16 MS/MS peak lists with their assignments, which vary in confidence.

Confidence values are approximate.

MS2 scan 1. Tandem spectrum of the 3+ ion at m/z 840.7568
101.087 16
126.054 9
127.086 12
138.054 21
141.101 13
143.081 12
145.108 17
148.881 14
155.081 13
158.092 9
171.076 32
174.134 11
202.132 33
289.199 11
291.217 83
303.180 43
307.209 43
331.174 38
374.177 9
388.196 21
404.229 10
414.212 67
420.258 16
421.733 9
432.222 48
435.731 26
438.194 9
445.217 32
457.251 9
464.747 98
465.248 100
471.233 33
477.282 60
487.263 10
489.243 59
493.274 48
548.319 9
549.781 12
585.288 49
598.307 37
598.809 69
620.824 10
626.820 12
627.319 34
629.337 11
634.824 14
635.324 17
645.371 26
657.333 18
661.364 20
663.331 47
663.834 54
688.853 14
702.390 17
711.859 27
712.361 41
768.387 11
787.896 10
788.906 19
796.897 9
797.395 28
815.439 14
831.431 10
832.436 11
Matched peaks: 291.22 y1 +K[iTRAQ4plex]; 420.26 y2 +E; 477.28 y3 +G; 548.32 y4 +A; 645.37 y5 +P; 702.39 y6 +G; 815.44 y7 +P[Oxidation]; 464.75 y8 2+ +P[Oxidation]; 549.78 y10 2+ +P[Oxidation]G; 598.31 y11 2+ +P; 626.82 y12 2+ +G; 202.13 b1 +[iTRAQ4plex]-G; 331.17 b2 +E; 432.22 b3 +T; 489.24 b4 +G; 657.33 b6 +PA; 435.73 b8 2+ +GR; 585.29 b11 2+ +P[Oxidation]GE; 634.82 b12 2+ +V; 663.33 b13 2+ +G; 711.86 b14 2+ +P; 768.39 b15 2+ +P[Oxidation]; 796.90 b16 2+ +G; 414.21 b3-H2O; 471.23 b4-H2O; 787.90 b16-H2O 2+; 174.13 a1; 303.18 a2; 404.23 a3; 629.34 a6; 127.09 int(GP-CO); 143.08 int(P[Oxidation]G-CO); 155.08 int(GP); 171.08 int(P[Oxidation]G); 145.11 intact tag; 465.25 y8 2+ 13C; 635.32 b12 2+ 13C; 663.83 b13 2+ 13C; 712.36 b14 2+ 13C
Putative IDs:
1. [iTRAQ4plex]-GETGPAGRP[Oxidation]GEVGPP[Oxidation]GP[Oxidation]P[Oxidation]GPAGEK[iTRAQ4plex] (70%)
2. something else (30%)

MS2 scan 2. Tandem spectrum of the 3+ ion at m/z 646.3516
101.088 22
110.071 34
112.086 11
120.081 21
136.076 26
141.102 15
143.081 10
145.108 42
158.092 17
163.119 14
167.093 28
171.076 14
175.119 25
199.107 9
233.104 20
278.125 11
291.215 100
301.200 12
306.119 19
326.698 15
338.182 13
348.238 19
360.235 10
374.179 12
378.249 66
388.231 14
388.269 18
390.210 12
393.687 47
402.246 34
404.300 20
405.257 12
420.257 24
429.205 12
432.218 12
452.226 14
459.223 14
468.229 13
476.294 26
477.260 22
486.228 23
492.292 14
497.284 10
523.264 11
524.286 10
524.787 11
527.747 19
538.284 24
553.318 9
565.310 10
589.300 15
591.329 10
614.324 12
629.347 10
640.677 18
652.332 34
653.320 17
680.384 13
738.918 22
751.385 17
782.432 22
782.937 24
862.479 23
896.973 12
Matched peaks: 175.12 y1 +R; 338.18 y2 +Y; 452.23 y3 +N; 565.31 y4 +I; 862.48 y7 +PIS; 738.92 y12 2+; 782.43 y13 2+ +S; 374.18 b2 +[iTRAQ4plex]-GD[Carbamidomethyl]; 538.28 b8 2+; 158.09 y1-NH3; 640.68 prec-NH3 3+; 112.09 imm. R-NH3; 136.08 imm. Y; 145.11 intact tag; 782.94 y13 2+ 13C
Putative IDs:
1. [iTRAQ4plex]-GD[Carbamidomethyl]SPASSK[iTRAQ4plex]PISINYR (75%)
2. something else (25%)

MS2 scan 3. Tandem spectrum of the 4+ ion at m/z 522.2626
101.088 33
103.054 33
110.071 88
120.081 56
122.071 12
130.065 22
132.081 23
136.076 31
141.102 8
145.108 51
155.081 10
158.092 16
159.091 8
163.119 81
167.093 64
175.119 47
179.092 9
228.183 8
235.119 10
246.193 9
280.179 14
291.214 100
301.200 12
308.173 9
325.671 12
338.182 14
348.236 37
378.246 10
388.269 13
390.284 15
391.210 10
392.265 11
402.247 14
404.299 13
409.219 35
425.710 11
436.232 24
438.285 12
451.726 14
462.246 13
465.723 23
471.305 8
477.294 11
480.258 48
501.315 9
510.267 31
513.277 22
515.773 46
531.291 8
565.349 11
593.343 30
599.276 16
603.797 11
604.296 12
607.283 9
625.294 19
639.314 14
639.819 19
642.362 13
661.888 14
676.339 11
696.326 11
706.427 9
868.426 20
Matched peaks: 175.12 y1 +R; 338.18 y2 +Y; 409.22 y3 +A; 510.27 y4 +T; 625.29 y5 +D; 599.28 b3 +[iTRAQ4plex]-H[Carbamidomethyl]EM; 696.33 b4 +P; 465.72 b6 2+ +PH; 603.80 b8 2+ +IY; 639.31 b9 2+ +A; 158.09 y1-NH3; 391.21 y3-H2O; 607.28 y5-H2O; 110.07 imm. H; 136.08 imm. Y; 145.11 intact tag; 604.30 b8 2+ 13C; 639.82 b9 2+ 13C
Putative IDs:
1. [iTRAQ4plex]-H[Carbamidomethyl]EMPPHIYAIADTAYR (45%)
2. [iTRAQ4plex]-HE[Carbamidomethyl]MPPHIYAIADTAYR (20%)
3. [iTRAQ4plex]-HEM[Carbamidomethyl]PPHIYAIADTAYR (10%)
4. something else (25%)

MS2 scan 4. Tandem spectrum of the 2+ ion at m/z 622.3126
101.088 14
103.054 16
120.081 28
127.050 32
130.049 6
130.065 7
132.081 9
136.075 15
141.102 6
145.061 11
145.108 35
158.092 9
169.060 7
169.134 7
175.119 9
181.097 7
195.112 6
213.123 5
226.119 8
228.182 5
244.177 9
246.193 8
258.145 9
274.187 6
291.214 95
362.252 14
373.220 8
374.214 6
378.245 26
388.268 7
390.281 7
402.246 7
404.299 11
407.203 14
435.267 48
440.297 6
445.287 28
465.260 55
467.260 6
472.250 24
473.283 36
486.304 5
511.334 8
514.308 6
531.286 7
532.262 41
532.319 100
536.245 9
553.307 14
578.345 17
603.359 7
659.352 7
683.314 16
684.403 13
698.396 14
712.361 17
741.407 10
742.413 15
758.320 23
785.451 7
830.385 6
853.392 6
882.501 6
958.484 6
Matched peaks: 175.12 y1 +R; 532.26 y4 +WNG; 758.32 y6 +ED[Dehydrated]; 244.18 b1 +[iTRAQ4plex]-V; 373.22 b2 +E; 486.30 b3 +L; 712.36 b5 +ED[Dehydrated]; 158.09 y1-NH3; 853.39 y7-H2O; 145.11 intact tag
Putative IDs:
1. [iTRAQ4plex]-VELED[Dehydrated]WNGR (25%)
2. [iTRAQ4plex]-VELE[Dehydrated]DWNGR (15%)
3. something else (60%)

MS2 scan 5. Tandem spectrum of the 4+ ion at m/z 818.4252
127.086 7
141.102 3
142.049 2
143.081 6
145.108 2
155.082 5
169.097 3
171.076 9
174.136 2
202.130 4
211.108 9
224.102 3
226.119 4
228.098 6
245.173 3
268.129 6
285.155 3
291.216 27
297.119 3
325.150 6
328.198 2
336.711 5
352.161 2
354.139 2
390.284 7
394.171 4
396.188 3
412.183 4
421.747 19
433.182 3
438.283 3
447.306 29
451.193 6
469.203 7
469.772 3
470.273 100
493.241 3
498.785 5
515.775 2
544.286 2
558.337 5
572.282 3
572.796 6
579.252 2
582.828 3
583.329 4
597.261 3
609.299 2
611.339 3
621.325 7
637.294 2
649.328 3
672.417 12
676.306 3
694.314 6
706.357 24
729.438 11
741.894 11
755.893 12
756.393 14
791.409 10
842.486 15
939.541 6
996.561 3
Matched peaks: 291.22 y1 +K[iTRAQ4plex]; 390.28 y2 +V; 447.31 y3 +G; 672.42 y5 +PQ; 336.71 y5 2+; 729.44 y6 +G; 842.49 y7 +P[Oxidation]; 421.75 y7 2+; 939.54 y8 +P; 470.27 y8 2+; 996.56 y9 +G; 498.79 y9 2+; 582.83 y11 2+ +PA; 611.34 y12 2+ +G; 202.13 b1 +[iTRAQ4plex]-G; 572.28 b5; 515.78 b8 2+ +K[iTRAQ4plex]GE; 544.29 b9 2+ +G; 572.80 b10 2+ +G; 621.33 b11 2+ +P; 706.36 b13 2+ +P[Oxidation]G; 755.89 b14 2+ +V; 791.41 b15 2+ +A; 558.34 y4-NH3; 328.20 y5-NH3 2+; 174.14 a1; 245.17 a2; 127.09 int(GP-CO); 141.10 int(PA-CO); 143.08 int(P[Oxidation]G-CO); 155.08 int(GP); 169.10 int(PA); 171.08 int(P[Oxidation]G); 211.11 int(PP[Oxidation]); 226.12 int(PQ); 228.10 int(P[Oxidation]GG); 268.13 int(GPP[Oxidation]); 285.16 int(QGV); 325.15 int(GGPP[Oxidation]); 396.19 int(P[Oxidation]GPQ); 412.18 int(PP[Oxidation]GGS); 469.20 int(PP[Oxidation]GGSG); 493.24 int(PP[Oxidation]GPQ); 145.11 intact tag; 583.33 y11 2+ 13C; 756.39 b14 2+ 13C
Putative IDs:
1. [iTRAQ4plex]-GAP[Oxidation]GEK[iTRAQ4plex]GEGGPP[Oxidation]GVAGPP[Oxidation]GGSGPAGPP[Oxidation]GPQGVK[iTRAQ4plex] (70%)
2. something else (30%)

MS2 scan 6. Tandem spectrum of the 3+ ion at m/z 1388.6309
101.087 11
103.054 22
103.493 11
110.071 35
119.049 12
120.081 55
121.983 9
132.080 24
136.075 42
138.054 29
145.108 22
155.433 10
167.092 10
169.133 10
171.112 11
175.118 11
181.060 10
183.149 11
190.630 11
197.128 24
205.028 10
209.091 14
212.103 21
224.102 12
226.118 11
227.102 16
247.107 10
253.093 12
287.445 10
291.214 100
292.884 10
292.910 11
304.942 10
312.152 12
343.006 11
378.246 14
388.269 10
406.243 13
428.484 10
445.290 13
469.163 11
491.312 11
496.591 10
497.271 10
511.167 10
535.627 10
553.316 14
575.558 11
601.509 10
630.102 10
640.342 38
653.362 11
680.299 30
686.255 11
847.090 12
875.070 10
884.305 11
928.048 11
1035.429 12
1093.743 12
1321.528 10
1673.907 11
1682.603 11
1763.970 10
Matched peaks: 291.21 y1 +K[iTRAQ4plex]; 406.24 y2 +D; 553.32 y3 +F; 640.34 y4 +S; 680.30 b4; 110.07 imm. H; 120.08 imm. F; 136.08 imm. Y; 145.11 intact tag
Putative IDs:
1. [iTRAQ4plex]-YQEDTC[Carbamidomethyl]YGDAGSAFAVHDLEEDTWYATGILSFDK[iTRAQ4plex] with an M+1 precursor (60%)
2. something else (40%)

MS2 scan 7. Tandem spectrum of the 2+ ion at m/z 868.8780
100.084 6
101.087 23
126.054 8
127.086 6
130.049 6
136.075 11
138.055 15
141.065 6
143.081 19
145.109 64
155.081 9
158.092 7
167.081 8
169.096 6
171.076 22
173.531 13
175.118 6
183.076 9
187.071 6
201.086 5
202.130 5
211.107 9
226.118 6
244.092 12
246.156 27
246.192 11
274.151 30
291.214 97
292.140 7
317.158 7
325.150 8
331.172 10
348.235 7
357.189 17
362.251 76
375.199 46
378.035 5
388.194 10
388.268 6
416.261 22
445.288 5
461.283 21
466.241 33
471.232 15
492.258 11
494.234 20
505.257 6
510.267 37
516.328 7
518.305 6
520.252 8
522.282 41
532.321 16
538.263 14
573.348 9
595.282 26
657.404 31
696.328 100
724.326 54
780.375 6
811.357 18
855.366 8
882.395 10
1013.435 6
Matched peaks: 291.21 y1 +K[iTRAQ4plex]; 362.25 y2 +A; 522.28 y3 +C[Carbamidomethyl]; 696.33 y4 +C[Propionamide]; 811.36 y5 +D; 882.40 y6 +A; 1013.44 y7 +M; 274.15 b1 +[iTRAQ4plex]-E; 375.20 b2 +T; 538.26 b3 +Y; 595.28 b4 +G; 724.33 b5 +E; 855.37 b6 +M; 505.26 y3-NH3; 357.19 b2-H2O; 520.25 b3-H2O; 246.16 a1; 510.27 a3; 187.07 int(GE); 136.08 imm. Y; 145.11 intact tag
Putative IDs:
1. [iTRAQ4plex]-ETYGEMADC[Propionamide]C[Carbamidomethyl]AK[iTRAQ4plex] (90%)
Modified residues: an iTRAQ 4-plex tag on the N-terminus, propionamide on C9, carbamidomethylation on C10 and an iTRAQ 4-plex tag on K12

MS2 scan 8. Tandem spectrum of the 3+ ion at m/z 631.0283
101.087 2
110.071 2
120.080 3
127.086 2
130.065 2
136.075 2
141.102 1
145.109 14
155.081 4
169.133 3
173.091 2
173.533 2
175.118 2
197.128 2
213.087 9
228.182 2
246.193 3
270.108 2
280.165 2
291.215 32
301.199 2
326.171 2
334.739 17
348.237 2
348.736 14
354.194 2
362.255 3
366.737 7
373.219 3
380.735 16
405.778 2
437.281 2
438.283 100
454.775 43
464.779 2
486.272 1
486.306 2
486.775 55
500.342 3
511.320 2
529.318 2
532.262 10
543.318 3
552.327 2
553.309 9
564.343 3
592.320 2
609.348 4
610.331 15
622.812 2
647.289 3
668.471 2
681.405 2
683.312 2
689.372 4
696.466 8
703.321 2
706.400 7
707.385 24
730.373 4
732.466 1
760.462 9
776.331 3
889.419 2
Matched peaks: 291.22 y1 +K[iTRAQ4plex]; 438.28 y2 +F; 553.31 y3 +N[Deamidated]; 610.33 y4 +G; 707.39 y5 +P; 354.19 y5 2+; 564.34 b2 +[iTRAQ4plex]-M[Oxidation]K[iTRAQ4plex]; 760.46 b4 +PV; 380.74 b4 2+; 486.78 b6 2+ +PD; 543.32 b7 2+ +L; 592.32 y4-H2O; 500.34 b2-CH4SO; 696.47 b4-CH4SO; 732.47 a4; 127.09 int(PG-CO); 155.08 int(PG); 169.13 int(PV-CO); 197.13 int(PV); 213.09 int(PD); 270.11 int(PGN[Deamidated]); 326.17 int(PDL); 120.08 imm. F; 145.11 intact tag
Putative IDs:
1. [iTRAQ4plex]-M[Oxidation]K[iTRAQ4plex]PVPDLVPGN[Deamidated]FK[iTRAQ4plex] (98%)
Modified residues: an iTRAQ 4-plex tag on the N-terminus, oxidation on M1, an iTRAQ 4-plex tag on K2, deamidation on N11 and an iTRAQ 4-plex tag on K13

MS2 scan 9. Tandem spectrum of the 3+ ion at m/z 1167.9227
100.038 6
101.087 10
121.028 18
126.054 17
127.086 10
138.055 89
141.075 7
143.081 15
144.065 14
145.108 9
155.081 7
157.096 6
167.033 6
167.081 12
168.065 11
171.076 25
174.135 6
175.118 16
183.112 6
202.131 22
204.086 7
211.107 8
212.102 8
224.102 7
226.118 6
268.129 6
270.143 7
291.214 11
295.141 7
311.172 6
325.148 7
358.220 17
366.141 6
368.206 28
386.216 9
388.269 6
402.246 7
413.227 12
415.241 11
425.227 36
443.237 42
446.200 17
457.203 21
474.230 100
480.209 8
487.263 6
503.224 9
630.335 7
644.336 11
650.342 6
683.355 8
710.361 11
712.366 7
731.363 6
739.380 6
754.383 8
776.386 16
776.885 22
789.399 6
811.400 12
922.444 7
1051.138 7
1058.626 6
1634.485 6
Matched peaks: 175.12 y1 +R; 474.23 y4 +P[Oxidation]GE; 644.34 y6 +GL; 731.36 y7 +S; 202.13 b1 +[iTRAQ4plex]-G; 386.22 b3 +PS; 443.24 b4 +G; 710.36 b7 +PP[Oxidation]G; 922.44 b9 +PD; 683.36 b12 2+ +GNK[iTRAQ4plex]; 776.39 b14 2+ +GE; 457.20 y4-NH3; 811.40 y8-NH3; 754.38 y17-H2O 2+; 368.21 b3-H2O; 425.23 b4-H2O; 789.40 b8-H2O; 174.14 a1; 358.22 a3; 415.24 a4; 127.09 int(GP-CO); 143.08 int(P[Oxidation]G-CO); 155.08 int(GP); 157.10 int(GV); 171.08 int(P[Oxidation]G); 183.11 int(PP[Oxidation]-CO); 211.11 int(PP[Oxidation]); 226.12 int(AGP); 268.13 int(GPP[Oxidation]); 270.14 int(P[Oxidation]GV); 325.15 int(GPP[Oxidation]G); 480.21 int(PP[Oxidation]GPD); 145.11 intact tag; 776.89 b14 2+ 13C
Putative IDs:
1. [iTRAQ4plex]-GPSGPP[Oxidation]GPDGNK[iTRAQ4plex]GEP[Oxidation]GVVGAVGTAGPSGPSGLP[Oxidation]GER (35%)
2. something else (65%)

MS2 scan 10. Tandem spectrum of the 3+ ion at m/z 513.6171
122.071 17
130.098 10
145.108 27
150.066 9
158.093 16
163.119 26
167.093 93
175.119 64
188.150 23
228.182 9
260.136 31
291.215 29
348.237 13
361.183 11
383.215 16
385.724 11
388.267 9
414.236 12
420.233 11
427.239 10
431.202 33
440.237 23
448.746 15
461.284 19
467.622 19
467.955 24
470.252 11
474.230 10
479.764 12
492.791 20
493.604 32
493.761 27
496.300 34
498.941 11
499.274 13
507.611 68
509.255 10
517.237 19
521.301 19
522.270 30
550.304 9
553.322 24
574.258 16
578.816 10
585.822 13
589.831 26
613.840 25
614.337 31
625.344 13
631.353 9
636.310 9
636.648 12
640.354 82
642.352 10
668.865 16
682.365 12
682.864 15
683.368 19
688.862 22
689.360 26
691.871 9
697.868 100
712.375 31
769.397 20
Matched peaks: 175.12 y1 +R; 440.24 y3 +AH[Carbamidomethyl]; 553.32 y4 +I; 682.37 y5 +E; 769.40 y6 +S; 521.30 y7 2+ +K[iTRAQ4plex]; 589.83 y8 2+ +H; 640.35 y9 2+ +T; 427.24 y9 3+; 260.14 b1 +[iTRAQ4plex]-D; 361.18 b2 +T; 385.72 b4 2+ +HK[iTRAQ4plex]; 493.76 b6 2+ +SE; 550.30 b7 2+ +I; 585.82 b8 2+ +A; 682.86 b9 2+ +H[Carbamidomethyl]; 158.09 y1-NH3; 631.35 y9-H2O 2+; 420.23 b5-H2O 2+; 470.25 a3; 507.61 prec-H2O 3+; 145.11 intact tag; 683.37 b9 2+ 13C
Putative IDs:
1. [iTRAQ4plex]-DTHK[iTRAQ4plex]SEIAH[Carbamidomethyl]R (35%)
2. something else (65%)

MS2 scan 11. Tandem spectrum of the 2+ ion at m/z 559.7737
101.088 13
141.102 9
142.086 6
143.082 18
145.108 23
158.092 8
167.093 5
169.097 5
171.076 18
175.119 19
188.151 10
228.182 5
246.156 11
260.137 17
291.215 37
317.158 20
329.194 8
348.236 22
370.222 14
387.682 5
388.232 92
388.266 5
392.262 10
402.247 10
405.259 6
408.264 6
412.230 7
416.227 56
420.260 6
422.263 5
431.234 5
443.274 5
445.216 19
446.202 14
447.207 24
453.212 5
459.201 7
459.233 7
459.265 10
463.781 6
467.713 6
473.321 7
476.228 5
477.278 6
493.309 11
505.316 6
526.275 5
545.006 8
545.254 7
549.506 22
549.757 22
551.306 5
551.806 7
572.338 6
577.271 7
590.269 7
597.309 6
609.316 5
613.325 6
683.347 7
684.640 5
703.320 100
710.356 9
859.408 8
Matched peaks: 175.12 y1 +R; 476.23 y4 +P[Oxidation]GM; 590.27 y6 +GG; 703.32 y7 +P[Oxidation]; 859.41 y9 +GV; 260.14 b1 +[iTRAQ4plex]-D; 317.16 b2 +G; 416.23 b3 +V; 158.09 y1-NH3; 459.20 y4-NH3; 388.23 a3; 145.11 intact tag
Putative IDs:
1. [iTRAQ4plex]-DGVP[Oxidation]GGP[Oxidation]GMR (55%)
2. [iTRAQ4plex]-DGVP[Oxidation]GGPGM[Oxidation]R (5%)
3. something else (40%)

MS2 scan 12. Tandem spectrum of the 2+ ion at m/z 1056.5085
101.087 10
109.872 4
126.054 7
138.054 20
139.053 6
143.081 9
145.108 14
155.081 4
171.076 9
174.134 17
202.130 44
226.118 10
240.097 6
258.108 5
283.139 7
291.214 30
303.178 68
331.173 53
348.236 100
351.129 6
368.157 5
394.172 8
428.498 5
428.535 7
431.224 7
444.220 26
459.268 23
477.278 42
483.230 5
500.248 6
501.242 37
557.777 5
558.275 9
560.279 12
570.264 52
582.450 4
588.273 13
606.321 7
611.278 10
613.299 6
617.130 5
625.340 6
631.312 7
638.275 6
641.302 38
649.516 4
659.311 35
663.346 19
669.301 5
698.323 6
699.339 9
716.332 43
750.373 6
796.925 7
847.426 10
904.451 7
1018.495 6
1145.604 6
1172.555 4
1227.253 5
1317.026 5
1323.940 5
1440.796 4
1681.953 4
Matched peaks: 291.21 y1 +K[iTRAQ4plex]; 348.24 y2 +G; 477.28 y3 +E; 606.32 y4 +E; 663.35 y5 +G; 750.37 y6 +S; 847.43 y7 +P; 904.45 y8 +G; 557.78 y10 2+ +PP[Oxidation]; 202.13 b1 +[iTRAQ4plex]-G; 331.17 b2 +E; 444.22 b3 +P[Oxidation]; 501.24 b4 +G; 588.27 b5 +S; 659.31 b6 +A; 716.33 b7 +G; 459.27 y3-H2O; 483.23 b4-H2O; 570.26 b5-H2O; 641.30 b6-H2O; 698.32 b7-H2O; 174.13 a1; 303.18 a2; 560.28 a5; 631.31 a6; 143.08 int(P[Oxidation]G-CO); 155.08 int(GP); 171.08 int(P[Oxidation]G); 226.12 int(PQ); 240.10 int(P[Oxidation]GS-H2O); 258.11 int(P[Oxidation]GS); 283.14 int(GPQ); 145.11 intact tag
Putative IDs:
1. [iTRAQ4plex]-GEP[Oxidation]GSAGPQGPP[Oxidation]GPSGEEGK[iTRAQ4plex] (70%)
2. something else (30%)

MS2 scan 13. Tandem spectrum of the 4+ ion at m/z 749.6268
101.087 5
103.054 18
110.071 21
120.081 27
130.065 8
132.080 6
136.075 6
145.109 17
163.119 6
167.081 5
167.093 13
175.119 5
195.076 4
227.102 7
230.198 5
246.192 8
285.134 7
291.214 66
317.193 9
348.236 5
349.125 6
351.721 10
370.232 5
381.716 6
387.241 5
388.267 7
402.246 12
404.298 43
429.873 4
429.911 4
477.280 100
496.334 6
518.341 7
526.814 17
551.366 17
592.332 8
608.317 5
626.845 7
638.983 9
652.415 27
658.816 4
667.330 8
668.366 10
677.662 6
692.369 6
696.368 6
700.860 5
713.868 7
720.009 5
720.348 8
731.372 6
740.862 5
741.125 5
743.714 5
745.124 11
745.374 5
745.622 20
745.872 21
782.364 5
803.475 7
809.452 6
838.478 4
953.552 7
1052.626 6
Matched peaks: 291.21 y1 +K[iTRAQ4plex]; 404.30 y2 +L; 551.37 y3 +F; 652.42 y4 +T; 838.48 y5 +E[Carbamidomethyl]; 667.33 y9 2+; 740.86 y10 2+ +F; 370.23 b5 2+; 953.55 b7 +VD; 477.28 b7 2+; 1052.63 b8 +V; 526.81 b8 2+; 592.33 b9 2+ +M; 638.98 b15 3+; 720.01 b17 3+ +NE; 658.82 y9-NH3 2+; 496.33 b3-NH3; 713.87 b11-H2O 2+; 230.20 a1; 745.12 prec-H2O 4+; 745.37 prec-NH3 4+; 227.10 int(PE); 285.13 int(FH); 110.07 imm. H; 120.08 imm. F; 145.11 intact tag; 720.35 b17 3+ 13C
Putative IDs:
1. [iTRAQ4plex]-LVRPEVDVMC[Carbamidomethyl]TAFHDNEE[Carbamidomethyl]TFLK[iTRAQ4plex] (55%)
2. [iTRAQ4plex]-LVRPEVDVMC[Carbamidomethyl]TAFH[Carbamidomethyl]DNEETFLK[iTRAQ4plex] (15%)
3. something else (30%)

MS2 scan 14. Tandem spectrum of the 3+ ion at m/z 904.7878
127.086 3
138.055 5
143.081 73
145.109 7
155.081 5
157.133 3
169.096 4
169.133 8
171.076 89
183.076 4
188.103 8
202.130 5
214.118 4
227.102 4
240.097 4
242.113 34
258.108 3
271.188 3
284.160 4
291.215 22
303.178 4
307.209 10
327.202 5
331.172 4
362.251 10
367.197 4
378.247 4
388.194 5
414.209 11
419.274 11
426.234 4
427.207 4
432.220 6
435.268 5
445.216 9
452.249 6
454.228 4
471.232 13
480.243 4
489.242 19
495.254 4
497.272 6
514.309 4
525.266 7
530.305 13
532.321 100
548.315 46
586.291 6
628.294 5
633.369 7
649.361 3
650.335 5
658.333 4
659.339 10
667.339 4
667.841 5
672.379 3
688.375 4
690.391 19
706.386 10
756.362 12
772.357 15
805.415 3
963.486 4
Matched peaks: 291.22 y1 +K[iTRAQ4plex]; 362.25 y2 +A; 419.27 y3 +G; 532.32 y4 +P[Oxidation]; 633.37 y5 +T; 690.39 y6 +G; 805.42 y7 +D; 963.49 y9 +GT; 659.34 y13 2+; 202.13 b1 +[iTRAQ4plex]-G; 331.17 b2 +E; 432.22 b3 +T; 489.24 b4 +G; 586.29 b5 +P; 756.36 b7 +P[Oxidation]G; 514.31 y4-H2O; 672.38 y6-H2O; 650.34 y13-H2O 2+; 414.21 b3-H2O; 471.23 b4-H2O; 303.18 a2; 240.10 int(GSP[Oxidation]-H2O); 242.11 int(P[Oxidation]GA); 258.11 int(GSP[Oxidation]); 284.16 int(P[Oxidation]GL); 454.23 int(P[Oxidation]GLP[Oxidation]G); 480.24 int(PP[Oxidation]GP[Oxidation]V); 525.27 int(P[Oxidation]GLP[Oxidation]GA); 145.11 intact tag
Putative IDs:
1. [iTRAQ4plex]-GETGPP[Oxidation]GP[Oxidation]VGSP[Oxidation]GLP[Oxidation]GAIGTDGTP[Oxidation]GAK[iTRAQ4plex] (55%)
2. [iTRAQ4plex]-GETGP[Oxidation]P[Oxidation]GPVGSP[Oxidation]GLP[Oxidation]GAIGTDGTP[Oxidation]GAK[iTRAQ4plex] (15%)
3. something else (30%)

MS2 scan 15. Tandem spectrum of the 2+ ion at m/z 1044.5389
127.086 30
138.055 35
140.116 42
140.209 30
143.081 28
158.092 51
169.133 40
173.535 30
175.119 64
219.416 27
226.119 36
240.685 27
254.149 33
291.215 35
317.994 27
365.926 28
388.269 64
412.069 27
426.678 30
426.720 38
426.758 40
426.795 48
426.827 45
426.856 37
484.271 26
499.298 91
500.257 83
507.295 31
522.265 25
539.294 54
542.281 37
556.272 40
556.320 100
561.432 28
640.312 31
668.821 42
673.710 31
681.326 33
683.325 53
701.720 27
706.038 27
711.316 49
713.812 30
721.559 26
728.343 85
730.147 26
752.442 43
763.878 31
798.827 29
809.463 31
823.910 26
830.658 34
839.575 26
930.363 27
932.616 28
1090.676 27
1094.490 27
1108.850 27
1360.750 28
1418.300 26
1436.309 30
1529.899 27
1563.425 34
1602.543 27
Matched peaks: 175.12 y1 +R; 499.30 y5; 556.32 y6 +G; 752.44 y8 +PV; 809.46 y9 +G; 542.28 b4; 728.34 b6 +GE; 556.27 b11 2+; 640.31 b13 2+ +PA; 668.82 b14 2+ +G; 158.09 y1-NH3; 539.29 y6-NH3; 711.32 b6-NH3; 1094.49 b11-NH3; 226.12 int(GPA); 254.15 int(GPV); 507.30 int(PVGPVG)
Putative IDs:
1. [iTRAQ4plex]-SGD[Dehydrated]RGETGPAGPAGPVGPVGAR (25%)
2. [iTRAQ4plex]-S[Dehydrated]GDRGETGPAGPAGPVGPVGAR (10%)
3. [iTRAQ4plex]-SGDRGE[Dehydrated]TGPAGPAGPVGPVGAR (5%)
4. something else (60%)

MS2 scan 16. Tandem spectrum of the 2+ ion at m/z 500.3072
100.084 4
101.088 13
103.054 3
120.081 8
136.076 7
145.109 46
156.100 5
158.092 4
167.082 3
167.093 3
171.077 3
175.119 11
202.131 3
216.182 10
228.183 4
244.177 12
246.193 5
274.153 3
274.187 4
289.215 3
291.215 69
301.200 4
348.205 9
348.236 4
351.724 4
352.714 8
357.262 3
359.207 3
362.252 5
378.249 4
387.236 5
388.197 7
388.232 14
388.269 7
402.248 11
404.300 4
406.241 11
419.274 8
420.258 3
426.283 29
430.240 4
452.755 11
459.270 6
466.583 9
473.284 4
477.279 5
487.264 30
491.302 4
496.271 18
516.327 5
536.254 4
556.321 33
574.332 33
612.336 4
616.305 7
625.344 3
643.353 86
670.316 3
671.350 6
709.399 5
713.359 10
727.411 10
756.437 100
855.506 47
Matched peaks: 291.22 y1 +K[iTRAQ4plex]; 406.24 y2 +D; 477.28 y3 +A; 574.33 y4 +P; 643.35 y5 +S[Dehydrated]; 756.44 y6 +L; 244.18 b1 +[iTRAQ4plex]-V; 357.26 b2 +L; 426.28 b3 +S[Dehydrated]; 709.40 b6 +PAD; 274.19 y1-NH3; 388.23 y2-H2O; 459.27 y3-H2O; 556.32 y4-H2O; 625.34 y5-H2O; 216.18 a1; 491.30 prec-H2O 2+; 167.08 int(S[Dehydrated]P); 145.11 intact tag
Putative IDs:
1. [iTRAQ4plex]-VLS[Dehydrated]PADK[iTRAQ4plex] (85%)
2. something else (15%)
Modified residues: an iTRAQ 4-plex tag on the N-terminus, dehydration on S3 and an iTRAQ 4-plex tag on K7

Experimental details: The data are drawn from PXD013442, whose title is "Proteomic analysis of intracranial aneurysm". Sample source (organism): Homo sapiens. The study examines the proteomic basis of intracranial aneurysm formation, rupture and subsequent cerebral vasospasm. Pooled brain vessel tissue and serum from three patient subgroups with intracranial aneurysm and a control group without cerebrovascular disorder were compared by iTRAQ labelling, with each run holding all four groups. Conditions of this sample: material: brain vessel tissue; groups in itraq mix: control and three intracranial aneurysm subgroups (pooled). The proteins were cleaved with trypsin. Instrument: LTQ Orbitrap (fragmentation by HCD).